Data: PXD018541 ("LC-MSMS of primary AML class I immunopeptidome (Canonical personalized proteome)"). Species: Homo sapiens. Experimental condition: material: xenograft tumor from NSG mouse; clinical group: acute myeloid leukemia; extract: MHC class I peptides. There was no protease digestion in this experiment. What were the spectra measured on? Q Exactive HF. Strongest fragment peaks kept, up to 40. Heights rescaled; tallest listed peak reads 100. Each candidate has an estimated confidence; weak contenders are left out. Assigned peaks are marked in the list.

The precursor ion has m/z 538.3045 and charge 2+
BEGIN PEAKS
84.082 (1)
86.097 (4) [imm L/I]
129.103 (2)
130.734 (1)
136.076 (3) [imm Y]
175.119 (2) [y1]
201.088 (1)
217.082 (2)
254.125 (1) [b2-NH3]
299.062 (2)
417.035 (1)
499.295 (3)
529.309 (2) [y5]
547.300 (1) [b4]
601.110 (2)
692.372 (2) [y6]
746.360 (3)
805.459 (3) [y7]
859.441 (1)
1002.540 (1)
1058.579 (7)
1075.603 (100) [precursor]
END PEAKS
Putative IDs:
1) NRLYPVSAR: fairly confident
Modified residues: none; Theoretical neutral mass: 1074.5934 Da; Backbone bonds with an ion: 4 of 8; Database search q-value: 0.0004; Source protein: V-type proton ATPase subunit S1 (ATP6AP1, Q15904); Organism: Homo sapiens; Observed mass: 1074.594 Da; Order not shown by the fragments: N1-R2, P5-A8